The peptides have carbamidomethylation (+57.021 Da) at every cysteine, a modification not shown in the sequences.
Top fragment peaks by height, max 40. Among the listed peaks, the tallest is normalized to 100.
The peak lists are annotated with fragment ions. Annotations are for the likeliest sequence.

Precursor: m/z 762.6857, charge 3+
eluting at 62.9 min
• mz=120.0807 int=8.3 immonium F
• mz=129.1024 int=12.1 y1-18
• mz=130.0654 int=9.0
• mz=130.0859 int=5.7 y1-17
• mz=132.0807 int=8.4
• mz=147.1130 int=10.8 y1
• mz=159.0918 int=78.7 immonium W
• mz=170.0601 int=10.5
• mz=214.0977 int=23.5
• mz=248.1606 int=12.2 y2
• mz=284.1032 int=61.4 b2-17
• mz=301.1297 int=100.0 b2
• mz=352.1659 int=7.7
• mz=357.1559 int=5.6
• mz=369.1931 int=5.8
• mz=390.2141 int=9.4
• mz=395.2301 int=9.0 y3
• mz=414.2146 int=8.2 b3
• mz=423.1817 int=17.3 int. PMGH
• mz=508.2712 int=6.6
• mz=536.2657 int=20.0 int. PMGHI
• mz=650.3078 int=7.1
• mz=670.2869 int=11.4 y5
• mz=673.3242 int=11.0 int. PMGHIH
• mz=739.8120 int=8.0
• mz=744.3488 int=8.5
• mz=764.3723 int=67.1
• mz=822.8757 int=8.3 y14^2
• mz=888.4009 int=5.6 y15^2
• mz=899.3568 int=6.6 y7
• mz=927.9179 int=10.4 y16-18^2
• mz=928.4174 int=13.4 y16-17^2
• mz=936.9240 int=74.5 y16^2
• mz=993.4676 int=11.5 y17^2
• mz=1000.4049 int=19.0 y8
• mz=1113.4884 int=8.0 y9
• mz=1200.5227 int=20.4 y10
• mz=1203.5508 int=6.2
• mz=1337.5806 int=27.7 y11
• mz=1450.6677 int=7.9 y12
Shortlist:
* WNIPMGHIHSITNDCDFTK - 99%
Chemical formula: C100H148N28O30S2
Monoisotopic mass: 2285.0358 Da
Mass error: -0.2 ppm
Measured neutral mass: 2285.035 Da
Termini: one end was not made by the enzyme

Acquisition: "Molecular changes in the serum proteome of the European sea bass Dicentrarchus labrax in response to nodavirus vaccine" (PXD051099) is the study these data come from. Organism of origin: Dicentrarchus labrax. Serum proteins run briefly into SDS-PAGE, excised as a single band, trypsin digested; peptides separated by reverse-phase nanoLC (Vanquish Neo) and analysed label-free on an Orbitrap Exploris 480. Sample conditions: material: blood serum. Digestion enzyme: trypsin. The data come from Orbitrap Exploris 480.